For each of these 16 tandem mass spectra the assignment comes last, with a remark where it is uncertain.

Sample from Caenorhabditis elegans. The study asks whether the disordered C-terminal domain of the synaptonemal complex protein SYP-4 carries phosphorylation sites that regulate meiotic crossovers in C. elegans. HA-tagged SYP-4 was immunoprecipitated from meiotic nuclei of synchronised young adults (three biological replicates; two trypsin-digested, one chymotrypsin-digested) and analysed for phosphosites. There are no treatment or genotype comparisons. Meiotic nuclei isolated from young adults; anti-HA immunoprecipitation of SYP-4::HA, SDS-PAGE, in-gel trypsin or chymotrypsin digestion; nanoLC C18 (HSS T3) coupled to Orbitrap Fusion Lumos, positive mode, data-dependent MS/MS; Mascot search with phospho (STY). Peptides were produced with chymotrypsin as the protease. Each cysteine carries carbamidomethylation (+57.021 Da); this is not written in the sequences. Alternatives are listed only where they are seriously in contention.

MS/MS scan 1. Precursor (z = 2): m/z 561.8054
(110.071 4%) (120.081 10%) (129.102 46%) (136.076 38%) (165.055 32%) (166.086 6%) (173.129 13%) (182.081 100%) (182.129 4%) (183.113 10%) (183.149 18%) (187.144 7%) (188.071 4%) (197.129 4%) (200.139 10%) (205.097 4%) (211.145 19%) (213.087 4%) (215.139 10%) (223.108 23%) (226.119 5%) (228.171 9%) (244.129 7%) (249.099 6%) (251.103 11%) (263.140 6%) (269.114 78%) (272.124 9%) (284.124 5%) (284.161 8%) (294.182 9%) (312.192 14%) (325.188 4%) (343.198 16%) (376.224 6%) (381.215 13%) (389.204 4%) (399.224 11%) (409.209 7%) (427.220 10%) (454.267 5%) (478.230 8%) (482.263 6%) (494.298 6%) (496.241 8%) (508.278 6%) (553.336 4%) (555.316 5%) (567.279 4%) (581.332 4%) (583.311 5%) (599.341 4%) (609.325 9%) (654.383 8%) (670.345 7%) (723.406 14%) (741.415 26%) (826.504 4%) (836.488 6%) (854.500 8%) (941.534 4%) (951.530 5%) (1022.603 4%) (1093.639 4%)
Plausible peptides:
1. VKDPLTSISY	0.99
Assignments: immonium Y (136.076), y1 (182.081), int(LT-CO) (187.144), int(LT-H2O) (197.129), b2-NH3 (211.145), int(DP) (213.087), int(LT) (215.139), b2 (228.171), int(KD) (244.129), y2-H2O (251.103), y2 (269.114), int(PLT-H2O) (294.182), int(PLT) (312.192), b3-H2O (325.188), b3 (343.198), int(TSIS) (389.204), int(PLTS) (399.224), int(DPLT) (427.220), int(KDPL) (454.267), b5 (553.336), int(PLTSIS) (599.341), b6 (654.383), b7-H2O (723.406), b7 (741.415), a8 (826.504), b8-H2O (836.488), b8 (854.500), b9 (941.534)

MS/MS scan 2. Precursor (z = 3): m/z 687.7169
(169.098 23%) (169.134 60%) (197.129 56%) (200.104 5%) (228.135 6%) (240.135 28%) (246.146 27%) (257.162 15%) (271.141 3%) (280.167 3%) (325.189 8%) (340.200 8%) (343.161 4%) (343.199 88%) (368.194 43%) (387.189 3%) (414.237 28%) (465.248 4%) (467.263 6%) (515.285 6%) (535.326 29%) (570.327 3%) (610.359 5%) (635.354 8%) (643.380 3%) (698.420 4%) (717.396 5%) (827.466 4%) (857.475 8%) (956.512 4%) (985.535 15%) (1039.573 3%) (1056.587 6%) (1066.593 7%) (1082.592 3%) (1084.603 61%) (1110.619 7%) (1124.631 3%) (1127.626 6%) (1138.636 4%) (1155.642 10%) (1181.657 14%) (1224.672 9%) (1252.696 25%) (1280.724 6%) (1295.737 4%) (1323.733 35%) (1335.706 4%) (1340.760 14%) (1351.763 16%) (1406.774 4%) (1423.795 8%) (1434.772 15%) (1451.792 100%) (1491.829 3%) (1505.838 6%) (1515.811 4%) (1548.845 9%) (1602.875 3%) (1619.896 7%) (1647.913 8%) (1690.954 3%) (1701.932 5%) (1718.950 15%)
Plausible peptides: none found

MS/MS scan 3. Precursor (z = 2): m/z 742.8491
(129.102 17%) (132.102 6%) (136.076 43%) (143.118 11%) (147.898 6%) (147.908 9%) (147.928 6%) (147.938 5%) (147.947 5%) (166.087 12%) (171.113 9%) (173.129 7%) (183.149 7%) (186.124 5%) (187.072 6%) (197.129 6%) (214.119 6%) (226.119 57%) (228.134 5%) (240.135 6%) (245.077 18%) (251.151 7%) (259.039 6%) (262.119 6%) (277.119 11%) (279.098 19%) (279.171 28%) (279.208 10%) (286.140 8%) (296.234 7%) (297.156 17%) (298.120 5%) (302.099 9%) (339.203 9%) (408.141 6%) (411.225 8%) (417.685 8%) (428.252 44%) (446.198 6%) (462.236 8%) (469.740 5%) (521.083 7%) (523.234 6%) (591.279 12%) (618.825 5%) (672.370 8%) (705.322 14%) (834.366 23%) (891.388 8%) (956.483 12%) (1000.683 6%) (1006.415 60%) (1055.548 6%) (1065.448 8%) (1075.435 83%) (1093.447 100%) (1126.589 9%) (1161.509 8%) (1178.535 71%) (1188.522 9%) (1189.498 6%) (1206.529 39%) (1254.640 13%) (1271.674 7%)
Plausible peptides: not identified

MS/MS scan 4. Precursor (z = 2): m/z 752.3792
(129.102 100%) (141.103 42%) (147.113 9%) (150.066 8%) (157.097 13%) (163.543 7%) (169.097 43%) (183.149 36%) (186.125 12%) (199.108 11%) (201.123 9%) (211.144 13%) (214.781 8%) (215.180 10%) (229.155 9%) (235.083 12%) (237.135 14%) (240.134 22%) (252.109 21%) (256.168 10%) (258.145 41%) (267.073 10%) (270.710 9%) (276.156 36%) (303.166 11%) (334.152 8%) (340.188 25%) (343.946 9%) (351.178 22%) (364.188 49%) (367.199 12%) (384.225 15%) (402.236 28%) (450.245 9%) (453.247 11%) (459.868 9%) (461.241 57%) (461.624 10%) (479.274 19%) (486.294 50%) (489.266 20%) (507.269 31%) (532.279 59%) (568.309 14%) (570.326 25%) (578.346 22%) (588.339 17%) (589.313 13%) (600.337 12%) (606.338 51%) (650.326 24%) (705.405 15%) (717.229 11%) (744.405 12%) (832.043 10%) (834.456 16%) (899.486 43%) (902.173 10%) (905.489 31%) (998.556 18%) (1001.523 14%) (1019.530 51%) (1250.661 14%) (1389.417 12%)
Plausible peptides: unknown

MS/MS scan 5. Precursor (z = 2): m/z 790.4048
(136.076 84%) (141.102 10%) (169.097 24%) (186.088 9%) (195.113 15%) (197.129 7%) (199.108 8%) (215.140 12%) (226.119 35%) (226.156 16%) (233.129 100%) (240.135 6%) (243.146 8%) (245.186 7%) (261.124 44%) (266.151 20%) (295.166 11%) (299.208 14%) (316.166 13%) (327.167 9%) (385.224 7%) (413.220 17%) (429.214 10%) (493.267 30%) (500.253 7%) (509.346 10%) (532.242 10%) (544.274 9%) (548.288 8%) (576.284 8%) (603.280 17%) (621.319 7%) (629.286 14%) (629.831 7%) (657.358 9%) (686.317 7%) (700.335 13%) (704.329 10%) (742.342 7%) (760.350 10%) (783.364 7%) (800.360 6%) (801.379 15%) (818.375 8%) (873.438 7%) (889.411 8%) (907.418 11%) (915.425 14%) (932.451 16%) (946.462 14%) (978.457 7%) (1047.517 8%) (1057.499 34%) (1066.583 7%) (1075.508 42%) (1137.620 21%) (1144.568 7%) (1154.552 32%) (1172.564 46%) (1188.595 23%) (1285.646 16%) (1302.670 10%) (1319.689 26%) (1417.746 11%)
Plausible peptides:
1. YPPAFSEATNKEIL	0.50
Assignments: immonium Y (136.076), a2 (233.129), y2 (245.186), b2 (261.124), int(PPA) (266.151), int(PAF) (316.166), int(PPAF) (413.220), b4 (429.214), int(PPAFS) (500.253), int(PAFSE) (532.242), a5 (548.288), b5 (576.284), int(PAFSEA) (603.280), y12-NH3 (1302.670), y12 (1319.689)

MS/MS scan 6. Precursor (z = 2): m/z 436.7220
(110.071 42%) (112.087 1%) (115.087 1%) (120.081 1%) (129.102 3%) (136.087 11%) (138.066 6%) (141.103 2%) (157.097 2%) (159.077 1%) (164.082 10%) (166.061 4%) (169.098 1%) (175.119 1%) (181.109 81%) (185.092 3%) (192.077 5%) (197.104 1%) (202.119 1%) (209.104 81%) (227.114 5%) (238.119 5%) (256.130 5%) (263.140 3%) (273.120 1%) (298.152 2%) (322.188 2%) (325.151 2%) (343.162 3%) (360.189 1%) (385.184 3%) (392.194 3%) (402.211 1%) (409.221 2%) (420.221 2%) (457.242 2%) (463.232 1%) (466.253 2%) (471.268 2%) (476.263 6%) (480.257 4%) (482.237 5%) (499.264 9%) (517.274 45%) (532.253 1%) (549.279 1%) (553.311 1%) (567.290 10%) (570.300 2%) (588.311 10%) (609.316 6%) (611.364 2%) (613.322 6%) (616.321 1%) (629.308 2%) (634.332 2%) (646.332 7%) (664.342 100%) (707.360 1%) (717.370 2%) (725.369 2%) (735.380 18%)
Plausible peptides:
1. HAPSASRF	0.99
Assignments: immonium H (110.071), immonium R-NH3 (112.087), immonium F (120.081), int(AP-CO) (141.103), int(PS-CO) (157.097), int(SA) (159.077), int(AP) (169.098), a2 (181.109), int(PS) (185.092), b2 (209.104), int(APS-H2O) (238.119), int(APS) (256.130), y2 (322.188), int(PSAS) (343.162), y3-NH3 (392.194), int(SASR) (402.211), y3 (409.221), y4-NH3 (463.232), y4 (480.257), int(PSASR) (499.264), y5-H2O (549.279), y5 (567.290), y6-H2O (646.332), y6 (664.342), b7 (707.360), y7-H2O (717.370), y7 (735.380)

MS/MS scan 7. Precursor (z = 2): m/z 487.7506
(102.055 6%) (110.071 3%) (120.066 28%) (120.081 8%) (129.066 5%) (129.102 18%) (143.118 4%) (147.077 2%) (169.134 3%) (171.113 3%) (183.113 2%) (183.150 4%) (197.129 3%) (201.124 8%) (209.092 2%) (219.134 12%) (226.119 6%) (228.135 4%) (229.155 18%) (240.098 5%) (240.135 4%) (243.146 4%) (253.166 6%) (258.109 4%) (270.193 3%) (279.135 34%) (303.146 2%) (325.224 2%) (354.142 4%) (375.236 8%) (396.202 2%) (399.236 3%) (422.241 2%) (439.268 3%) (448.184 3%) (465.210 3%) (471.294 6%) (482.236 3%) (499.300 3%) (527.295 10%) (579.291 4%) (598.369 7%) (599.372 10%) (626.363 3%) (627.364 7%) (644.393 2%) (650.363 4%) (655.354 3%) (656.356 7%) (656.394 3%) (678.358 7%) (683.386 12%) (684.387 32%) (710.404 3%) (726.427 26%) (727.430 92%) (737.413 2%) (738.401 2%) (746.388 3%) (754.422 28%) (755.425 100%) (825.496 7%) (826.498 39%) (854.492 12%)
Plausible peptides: unidentified

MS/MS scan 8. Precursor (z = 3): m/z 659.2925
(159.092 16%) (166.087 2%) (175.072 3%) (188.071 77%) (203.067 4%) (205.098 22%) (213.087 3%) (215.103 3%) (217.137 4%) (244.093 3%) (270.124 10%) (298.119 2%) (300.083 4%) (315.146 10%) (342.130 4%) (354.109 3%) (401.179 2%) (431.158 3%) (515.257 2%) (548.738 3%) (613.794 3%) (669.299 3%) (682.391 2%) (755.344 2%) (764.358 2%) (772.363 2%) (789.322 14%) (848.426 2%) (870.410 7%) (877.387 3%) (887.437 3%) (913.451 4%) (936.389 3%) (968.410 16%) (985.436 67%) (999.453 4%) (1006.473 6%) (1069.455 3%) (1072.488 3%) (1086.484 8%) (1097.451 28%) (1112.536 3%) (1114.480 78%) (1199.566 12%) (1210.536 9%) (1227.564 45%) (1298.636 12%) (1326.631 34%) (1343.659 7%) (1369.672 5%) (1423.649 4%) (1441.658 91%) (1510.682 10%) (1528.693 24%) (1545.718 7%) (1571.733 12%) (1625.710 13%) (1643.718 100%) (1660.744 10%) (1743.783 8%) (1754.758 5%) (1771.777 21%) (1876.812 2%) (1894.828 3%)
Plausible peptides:
1. DRERESPDEIVDSDQW	0.99
Assignments: immonium W (159.092), int(DS-CO) (175.072), int(DS) (203.067), y1 (205.098), int(PD) (213.087), int(VD) (215.103), int(DQ) (244.093), y2-H2O (315.146), int(PDE) (342.130), b3 (401.179), y3-NH3 (431.158), b9-H2O^2 (548.738), b5-NH3 (669.299), b6-H2O (755.344), b7 (870.410), b15-H2O^2 (877.387), b8-NH3 (968.410), b8 (985.436), a9 (1086.484), b9-NH3 (1097.451), b9 (1114.480), a10 (1199.566), b10-NH3 (1210.536), b10 (1227.564), a11 (1298.636), b11 (1326.631), b12-H2O (1423.649), b12 (1441.658), b13-H2O (1510.682), b13 (1528.693), b14-H2O (1625.710), b14 (1643.718), a15 (1743.783), b15-NH3 (1754.758), b15 (1771.777)

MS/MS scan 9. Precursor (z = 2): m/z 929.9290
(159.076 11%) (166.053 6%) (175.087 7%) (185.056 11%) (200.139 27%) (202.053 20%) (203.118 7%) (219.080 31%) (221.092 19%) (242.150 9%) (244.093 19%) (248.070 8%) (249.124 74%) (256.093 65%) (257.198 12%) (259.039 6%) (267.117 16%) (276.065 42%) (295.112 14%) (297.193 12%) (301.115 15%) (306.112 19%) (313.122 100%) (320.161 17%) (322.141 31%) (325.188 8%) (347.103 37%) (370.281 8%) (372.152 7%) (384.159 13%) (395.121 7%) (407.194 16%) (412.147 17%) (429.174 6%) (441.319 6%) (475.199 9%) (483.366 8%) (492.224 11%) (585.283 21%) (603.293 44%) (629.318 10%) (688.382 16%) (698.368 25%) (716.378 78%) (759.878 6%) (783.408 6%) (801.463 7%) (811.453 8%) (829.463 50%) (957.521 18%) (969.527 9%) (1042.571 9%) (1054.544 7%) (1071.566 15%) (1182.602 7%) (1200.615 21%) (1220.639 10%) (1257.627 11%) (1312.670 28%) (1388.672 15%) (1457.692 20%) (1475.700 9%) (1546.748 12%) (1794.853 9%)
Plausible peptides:
1. DCAKKIIQNEGMSAM[Oxidation]F	0.99
Assignments: int(SA) (159.076), int(AK) (200.139), int(MS) (219.080), int(IQ) (242.150), int(NE) (244.093), a2 (248.070), y2-CH4SO (249.124), int(KK) (257.198), b2 (276.065), y2-H2O (295.112), int(NEG) (301.115), int(SAM[Oxidation]) (306.112), y2 (313.122), y3-CH4SO (320.161), b3 (347.103), int(KKI) (370.281), int(QNE) (372.152), y3 (384.159), y4-CH4SO (407.194), int(QNEG) (429.174), int(AKKI) (441.319), b4 (475.199), int(KKII) (483.366), b5-H2O (585.283), b5 (603.293), b11^2 (629.318), a6 (688.382), b6-H2O (698.368), b6 (716.378), a7 (801.463), b7-H2O (811.453), b7 (829.463), b8 (957.521), b9-NH3 (1054.544), b9 (1071.566), b10-H2O (1182.602), b10 (1200.615), b11 (1257.627), b12 (1388.672), b13-H2O (1457.692), b13 (1475.700), b14 (1546.748)

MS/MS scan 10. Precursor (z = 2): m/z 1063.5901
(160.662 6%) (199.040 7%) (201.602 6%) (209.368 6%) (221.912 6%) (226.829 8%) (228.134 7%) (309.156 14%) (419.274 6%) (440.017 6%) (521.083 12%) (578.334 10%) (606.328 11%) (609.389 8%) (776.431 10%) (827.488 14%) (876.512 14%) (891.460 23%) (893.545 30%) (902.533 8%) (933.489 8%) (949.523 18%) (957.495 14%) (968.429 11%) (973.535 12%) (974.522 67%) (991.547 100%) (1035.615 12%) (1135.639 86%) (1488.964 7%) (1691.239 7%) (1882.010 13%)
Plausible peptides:
1. RQLPRPQDPPNPSIGIDLL	0.60
Assignments: int(PPN) (309.156), int(PPNPSI) (606.328), y8 (827.488), b7 (876.512), b8-H2O (973.535), b8-NH3 (974.522), b8 (991.547), y11 (1135.639), b17 (1882.010)

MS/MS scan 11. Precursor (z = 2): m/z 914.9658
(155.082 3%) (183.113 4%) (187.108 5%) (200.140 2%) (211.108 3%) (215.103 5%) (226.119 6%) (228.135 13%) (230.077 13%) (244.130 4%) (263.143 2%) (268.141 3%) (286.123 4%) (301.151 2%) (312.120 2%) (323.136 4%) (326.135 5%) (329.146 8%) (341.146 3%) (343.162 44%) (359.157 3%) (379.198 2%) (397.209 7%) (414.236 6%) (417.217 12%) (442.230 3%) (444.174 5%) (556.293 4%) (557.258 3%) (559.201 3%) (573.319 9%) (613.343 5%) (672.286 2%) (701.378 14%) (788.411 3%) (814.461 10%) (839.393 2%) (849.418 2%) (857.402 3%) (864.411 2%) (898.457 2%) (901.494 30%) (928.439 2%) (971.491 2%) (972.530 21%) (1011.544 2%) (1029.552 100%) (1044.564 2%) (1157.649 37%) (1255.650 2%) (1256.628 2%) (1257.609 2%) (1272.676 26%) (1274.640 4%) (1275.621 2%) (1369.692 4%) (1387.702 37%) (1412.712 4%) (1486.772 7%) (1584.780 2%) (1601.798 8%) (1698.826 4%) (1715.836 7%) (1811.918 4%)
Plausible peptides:
1. INDVDDKGASIQRPGML	0.99
Assignments: int(PG) (155.082), int(DV-CO) (187.108), a2 (200.140), b2-NH3 (211.108), int(DV) (215.103), b2 (228.135), int(ND) (230.077), int(DK) (244.130), y2 (263.143), int(PGM) (286.123), int(DKG) (301.151), b3-NH3 (326.135), int(NDV) (329.146), b3 (343.162), int(DDK) (359.157), a4 (414.236), y4 (417.217), b4 (442.230), int(NDVD) (444.174), y5-NH3 (556.293), b5 (557.258), y5 (573.319), b6 (672.286), y6 (701.378), y7 (814.461), b8-H2O (839.393), b16^2 (849.418), b8 (857.402), y8 (901.494), b9 (928.439), y9 (972.530), y10-H2O (1011.544), y10 (1029.552), y11 (1157.649), y12-NH3 (1255.650), y12 (1272.676), y13-H2O (1369.692), y13 (1387.702), b13 (1412.712), y14 (1486.772), y15-NH3 (1584.780), y15 (1601.798), y16-NH3 (1698.826), y16 (1715.836)

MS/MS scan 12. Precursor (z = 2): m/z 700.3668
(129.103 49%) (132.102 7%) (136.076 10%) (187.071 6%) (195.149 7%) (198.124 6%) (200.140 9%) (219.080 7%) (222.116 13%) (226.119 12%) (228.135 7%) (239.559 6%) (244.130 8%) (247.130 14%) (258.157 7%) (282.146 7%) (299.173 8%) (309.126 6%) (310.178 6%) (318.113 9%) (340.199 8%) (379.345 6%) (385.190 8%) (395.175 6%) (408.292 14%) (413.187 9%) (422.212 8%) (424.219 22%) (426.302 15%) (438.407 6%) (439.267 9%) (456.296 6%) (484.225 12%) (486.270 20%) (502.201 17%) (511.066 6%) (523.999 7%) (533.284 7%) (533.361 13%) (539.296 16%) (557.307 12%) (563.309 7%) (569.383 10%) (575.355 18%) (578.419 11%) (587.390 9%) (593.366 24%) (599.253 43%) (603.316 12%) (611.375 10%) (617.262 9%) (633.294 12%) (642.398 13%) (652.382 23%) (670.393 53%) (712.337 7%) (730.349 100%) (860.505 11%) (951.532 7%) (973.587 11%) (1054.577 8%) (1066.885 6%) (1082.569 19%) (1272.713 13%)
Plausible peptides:
1. KDNKAIPPSMADL	0.99
Assignments: y1 (132.102), b2-H2O (226.119), b2 (244.130), y2 (247.130), int(PPS) (282.146), int(MAD) (318.113), int(PPSM) (413.187), int(PPSMA) (484.225), b4 (486.270), int(PSMAD) (502.201), b5-H2O (539.296), b5 (557.307), int(PPSMAD) (599.253), y6 (633.294), a6 (642.398), b6-H2O (652.382), b6 (670.393), y7-H2O (712.337), y7 (730.349), b9 (951.532), a10 (1054.577), b10 (1082.569)

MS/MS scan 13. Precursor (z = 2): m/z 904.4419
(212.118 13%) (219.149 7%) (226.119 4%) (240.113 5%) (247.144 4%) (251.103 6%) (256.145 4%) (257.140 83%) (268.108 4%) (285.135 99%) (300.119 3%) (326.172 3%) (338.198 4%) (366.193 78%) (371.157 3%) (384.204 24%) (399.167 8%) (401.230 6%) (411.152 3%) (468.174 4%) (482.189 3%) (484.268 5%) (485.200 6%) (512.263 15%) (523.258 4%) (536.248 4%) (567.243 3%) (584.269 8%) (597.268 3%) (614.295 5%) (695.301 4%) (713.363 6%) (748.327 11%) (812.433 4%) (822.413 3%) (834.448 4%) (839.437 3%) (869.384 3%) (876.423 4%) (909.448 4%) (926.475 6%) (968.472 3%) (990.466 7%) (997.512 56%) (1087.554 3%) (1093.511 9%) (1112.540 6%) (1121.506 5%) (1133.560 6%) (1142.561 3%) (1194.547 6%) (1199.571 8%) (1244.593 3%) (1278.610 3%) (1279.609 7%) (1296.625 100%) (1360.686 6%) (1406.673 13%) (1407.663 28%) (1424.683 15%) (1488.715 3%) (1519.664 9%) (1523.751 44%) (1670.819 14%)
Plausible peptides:
1. HFVQPSDANVVREFY	0.99
Assignments: int(FV-CO) (219.149), int(QP) (226.119), int(FV) (247.144), a2 (257.140), b2 (285.135), int(PSD) (300.119), b3-H2O (366.193), int(PSDA) (371.157), b3 (384.204), a4 (484.268), int(PSDAN) (485.200), b4 (512.263), int(PSDANV) (584.269), y4-NH3 (597.268), y4 (614.295), y5 (713.363), y6 (812.433), y7-NH3 (909.448), y7 (926.475), y8 (997.512), y9 (1112.540), y10 (1199.571), y11-H2O (1278.610), y11-NH3 (1279.609), y11 (1296.625), y12-H2O (1406.673), y12-NH3 (1407.663), y12 (1424.683), y13 (1523.751), y14 (1670.819)

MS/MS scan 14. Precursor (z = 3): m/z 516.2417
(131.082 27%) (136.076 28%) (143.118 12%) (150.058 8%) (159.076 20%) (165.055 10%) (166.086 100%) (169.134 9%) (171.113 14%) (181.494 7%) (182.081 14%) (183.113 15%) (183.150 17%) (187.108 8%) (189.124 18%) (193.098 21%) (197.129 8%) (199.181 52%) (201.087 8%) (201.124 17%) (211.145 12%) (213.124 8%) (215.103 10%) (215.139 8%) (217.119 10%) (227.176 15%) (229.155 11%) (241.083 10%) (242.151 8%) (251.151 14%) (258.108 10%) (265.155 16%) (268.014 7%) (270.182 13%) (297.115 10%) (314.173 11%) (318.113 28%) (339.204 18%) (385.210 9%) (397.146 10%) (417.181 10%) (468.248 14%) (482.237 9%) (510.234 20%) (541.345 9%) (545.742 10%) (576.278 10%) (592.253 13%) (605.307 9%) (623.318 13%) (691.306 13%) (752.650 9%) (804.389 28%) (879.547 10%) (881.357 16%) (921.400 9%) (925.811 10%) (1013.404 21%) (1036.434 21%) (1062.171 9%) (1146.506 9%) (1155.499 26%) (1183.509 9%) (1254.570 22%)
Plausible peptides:
1. SADKKM[Oxidation]EDDFVVF	0.99
Assignments: a2 (131.082), b2 (159.076), y1 (166.086), y2 (265.155), parent-H2O^3 (510.234), b10^2 (592.253), b8 (921.400), b9 (1036.434), a10 (1155.499), b10 (1183.509)

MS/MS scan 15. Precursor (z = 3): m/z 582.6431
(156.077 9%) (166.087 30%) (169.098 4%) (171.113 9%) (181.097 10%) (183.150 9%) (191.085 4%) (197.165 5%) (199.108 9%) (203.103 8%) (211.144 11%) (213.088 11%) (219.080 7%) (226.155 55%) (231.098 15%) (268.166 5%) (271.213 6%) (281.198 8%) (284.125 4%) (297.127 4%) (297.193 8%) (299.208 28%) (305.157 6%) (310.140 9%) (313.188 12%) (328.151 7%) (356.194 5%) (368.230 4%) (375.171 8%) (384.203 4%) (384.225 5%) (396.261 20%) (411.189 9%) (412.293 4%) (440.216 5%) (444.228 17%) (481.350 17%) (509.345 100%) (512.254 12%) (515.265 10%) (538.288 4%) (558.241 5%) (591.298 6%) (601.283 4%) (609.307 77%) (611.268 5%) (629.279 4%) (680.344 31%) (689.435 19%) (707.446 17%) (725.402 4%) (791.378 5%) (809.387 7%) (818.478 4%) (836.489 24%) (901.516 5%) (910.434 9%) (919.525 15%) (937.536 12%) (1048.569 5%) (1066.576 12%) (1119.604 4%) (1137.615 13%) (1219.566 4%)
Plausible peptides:
1. KGIPLPTETEAPKSMF	0.99
Assignments: y1 (166.087), b2-NH3 (169.098), int(GI) (171.113), int(PT-H2O) (181.097), int(IP-CO) (183.150), int(SM-CO) (191.085), int(PT) (199.108), int(TE-CO) (203.103), int(IP) (211.144), int(TE-H2O) (213.088), int(SM) (219.080), int(PK) (226.155), int(TE) (231.098), int(GIP) (268.166), a3 (271.213), b3-H2O (281.198), y2 (297.127), int(APK) (297.193), b3 (299.208), y5^2 (305.157), int(PTE-H2O) (310.140), int(PKS) (313.188), int(PTE) (328.151), int(APKS) (384.225), b4 (396.261), int(PKSM) (444.228), a5 (481.350), b5 (509.345), y4 (512.254), int(PLPTE) (538.288), int(PTETE) (558.241), y5-H2O (591.298), y5 (609.307), int(PTETEA) (629.279), y6 (680.344), b7-H2O (689.435), b7 (707.446), b14^2 (725.402), y7-H2O (791.378), y7 (809.387), b8-H2O (818.478), b8 (836.489), y8 (910.434), b9-H2O (919.525), b9 (937.536), b10-H2O (1048.569), b10 (1066.576), b11-H2O (1119.604), b11 (1137.615), y11-H2O (1219.566)

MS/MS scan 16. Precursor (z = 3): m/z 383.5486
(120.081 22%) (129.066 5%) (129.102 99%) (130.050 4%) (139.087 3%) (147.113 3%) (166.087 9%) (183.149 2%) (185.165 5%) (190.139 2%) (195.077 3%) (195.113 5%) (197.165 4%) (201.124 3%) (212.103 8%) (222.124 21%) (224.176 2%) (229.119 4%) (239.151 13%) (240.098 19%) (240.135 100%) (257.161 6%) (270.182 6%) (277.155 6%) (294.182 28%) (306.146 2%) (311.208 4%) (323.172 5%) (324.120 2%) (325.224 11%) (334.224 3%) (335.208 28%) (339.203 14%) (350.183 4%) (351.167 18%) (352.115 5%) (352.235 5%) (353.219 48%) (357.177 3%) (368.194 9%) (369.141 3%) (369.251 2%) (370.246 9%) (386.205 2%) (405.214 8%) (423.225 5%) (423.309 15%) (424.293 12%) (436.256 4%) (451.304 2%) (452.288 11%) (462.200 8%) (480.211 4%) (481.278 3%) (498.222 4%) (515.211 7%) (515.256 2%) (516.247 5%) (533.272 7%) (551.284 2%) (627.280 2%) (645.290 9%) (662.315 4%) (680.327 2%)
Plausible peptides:
1. QKIVEQEKF	0.99
Assignments: b2-H2O^2 (120.081), y1 (166.087), int(VE-CO) (201.124), int(VE) (229.119), b2-H2O (239.151), b2-NH3 (240.135), b2 (257.161), y2-NH3 (277.155), y2 (294.182), b3-H2O (352.235), b3-NH3 (353.219), int(VEQ) (357.177), int(QEK-H2O) (368.194), b3 (370.246), int(QEK) (386.205), y3-H2O (405.214), y3 (423.225), b4-H2O (451.304), b4-NH3 (452.288), y4-H2O (533.272), y4 (551.284), y5-H2O (662.315), y5 (680.327)